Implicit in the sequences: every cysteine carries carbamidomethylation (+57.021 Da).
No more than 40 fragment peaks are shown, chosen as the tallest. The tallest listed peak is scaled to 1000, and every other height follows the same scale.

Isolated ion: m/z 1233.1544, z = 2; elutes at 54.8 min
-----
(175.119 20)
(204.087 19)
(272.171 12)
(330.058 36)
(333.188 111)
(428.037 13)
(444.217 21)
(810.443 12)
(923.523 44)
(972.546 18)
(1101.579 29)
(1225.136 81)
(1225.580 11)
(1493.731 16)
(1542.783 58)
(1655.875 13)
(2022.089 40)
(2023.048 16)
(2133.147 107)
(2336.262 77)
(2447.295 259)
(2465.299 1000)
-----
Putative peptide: EGTRPAVVIPTNEELVIAQDASR
Probability: 90%
Mods: none; Elemental formula: C105H177N31O37; Calculated mass: 2464.2922 Da; Precursor error: +0.8 ppm; Intensity explained: 78%; Bonds covered: 8 of 22; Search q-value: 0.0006
Labelled peaks:
y1	175.119
y3	333.188
y9	972.546
y10	1101.579
y14	1542.783
y15	1655.875
y19	2022.089
y22	2336.262
b4	444.217
b8	810.443
b9	923.523
b14	1493.731
b20	2133.147
precursor	2465.299

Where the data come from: Enzymatic digestion was performed using trypsin.